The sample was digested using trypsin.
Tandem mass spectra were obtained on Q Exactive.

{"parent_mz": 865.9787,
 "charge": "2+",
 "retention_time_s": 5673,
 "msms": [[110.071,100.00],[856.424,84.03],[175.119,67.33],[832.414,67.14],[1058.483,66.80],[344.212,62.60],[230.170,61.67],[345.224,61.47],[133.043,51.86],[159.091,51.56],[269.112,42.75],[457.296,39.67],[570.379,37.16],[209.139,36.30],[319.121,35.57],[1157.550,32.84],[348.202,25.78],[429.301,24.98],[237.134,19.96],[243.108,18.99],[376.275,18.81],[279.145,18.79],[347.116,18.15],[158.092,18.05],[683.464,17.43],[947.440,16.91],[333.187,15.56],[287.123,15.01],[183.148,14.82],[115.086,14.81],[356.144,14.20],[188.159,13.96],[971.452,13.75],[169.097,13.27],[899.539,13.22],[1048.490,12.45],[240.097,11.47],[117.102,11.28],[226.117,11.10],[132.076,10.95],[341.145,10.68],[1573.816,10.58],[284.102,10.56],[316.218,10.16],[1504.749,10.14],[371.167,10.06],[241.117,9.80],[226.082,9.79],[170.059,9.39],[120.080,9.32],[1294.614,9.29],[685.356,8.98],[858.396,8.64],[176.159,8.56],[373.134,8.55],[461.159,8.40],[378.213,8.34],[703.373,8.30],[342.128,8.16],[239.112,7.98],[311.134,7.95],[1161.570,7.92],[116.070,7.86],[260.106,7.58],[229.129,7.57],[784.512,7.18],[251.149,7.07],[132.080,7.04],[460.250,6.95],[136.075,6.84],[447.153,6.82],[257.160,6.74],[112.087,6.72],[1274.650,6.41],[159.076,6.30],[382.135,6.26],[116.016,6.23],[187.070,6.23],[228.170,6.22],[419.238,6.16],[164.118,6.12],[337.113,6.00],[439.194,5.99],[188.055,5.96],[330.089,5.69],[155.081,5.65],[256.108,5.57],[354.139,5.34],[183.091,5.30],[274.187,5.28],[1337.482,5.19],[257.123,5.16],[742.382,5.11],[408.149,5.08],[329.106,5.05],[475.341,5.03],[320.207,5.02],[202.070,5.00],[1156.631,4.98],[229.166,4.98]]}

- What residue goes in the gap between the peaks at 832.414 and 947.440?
  A gap of 115.026 fits asparagine (N) with deamidation, residue mass 115.027.

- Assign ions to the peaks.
  175.119 [y1 +R]; 333.187 [y3 +SA]; 703.373 [y6 +QLE]; 832.414 [y7 +E]; 947.440 [y8 +N[Deamidated]]; 1048.490 [y9 +T]; 1161.570 [y10 +L]; 1274.650 [y11 +L]; 344.212 [b1 +[TMT6plex]-N]; 457.296 [b2 +I]; 570.379 [b3 +L]; 683.464 [b4 +L]; 784.512 [b5 +T]; 899.539 [b6 +N[Deamidated]]; 1156.631 [b8 +EQ]; 158.092 [y1-NH3]; 229.129 [y2-NH3]; 685.356 [y6-H2O]; 316.218 [a1]; 429.301 [a2]; 373.134 [internal N[Deamidated]EQ]; 112.087 [Imm-R-NH3]; 230.170 [cleaved tag]

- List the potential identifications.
  1. [TMT6plex]-NILLTN[Deamidated]EQLESAR (99%)

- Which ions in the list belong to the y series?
  y1, y3, y6, y7, y8, y9, y10 and y11.

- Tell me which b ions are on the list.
  b1, b2, b3, b4, b5, b6 and b8.

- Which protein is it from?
  Sideroflexin-1 (SFXN1, Q9H9B4), residues 36 to 48.

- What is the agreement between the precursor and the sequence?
  The calculated m/z comes out at 865.9779, for an error of +0.9 ppm.